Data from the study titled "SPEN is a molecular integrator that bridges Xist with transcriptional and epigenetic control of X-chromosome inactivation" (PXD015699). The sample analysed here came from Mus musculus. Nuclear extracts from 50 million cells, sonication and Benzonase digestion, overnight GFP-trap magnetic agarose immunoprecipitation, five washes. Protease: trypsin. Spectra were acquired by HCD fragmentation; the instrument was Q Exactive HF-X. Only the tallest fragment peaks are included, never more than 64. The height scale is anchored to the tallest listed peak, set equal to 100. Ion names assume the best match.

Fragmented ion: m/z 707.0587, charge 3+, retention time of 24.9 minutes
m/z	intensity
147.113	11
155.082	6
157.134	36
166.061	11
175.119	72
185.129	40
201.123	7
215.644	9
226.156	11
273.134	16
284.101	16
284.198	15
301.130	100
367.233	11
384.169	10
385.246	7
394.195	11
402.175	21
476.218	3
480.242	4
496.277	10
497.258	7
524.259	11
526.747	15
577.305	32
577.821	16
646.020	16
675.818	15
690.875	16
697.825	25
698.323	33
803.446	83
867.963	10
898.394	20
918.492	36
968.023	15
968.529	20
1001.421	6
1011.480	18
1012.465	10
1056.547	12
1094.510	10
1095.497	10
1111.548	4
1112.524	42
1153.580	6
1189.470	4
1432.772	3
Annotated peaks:
a2 157.134
y1 175.119
b2 185.129
b3 284.198
b4-H2O 367.233
b4 385.246
b5-H2O 496.277
y9^2+ 577.821
y11^2+ 690.875
y13^2+ 803.446
y14^2+ 867.963
y15^2+ 918.492
y16^2+ 968.023
y16^2+ isotope 968.529
Ranked matches:
- AIVTEPKPEKPERPSRER [0.90]
PTMs: none | Elemental formula: C91H155N29O29 | Matched intensity: 42% | Bond coverage: 7 of 17 | Protein's organism: Mus musculus | Precursor neutral mass: 2118.154 Da | Order not shown by the fragments: A1-I2, P6-K7, P8-E9, K10-E17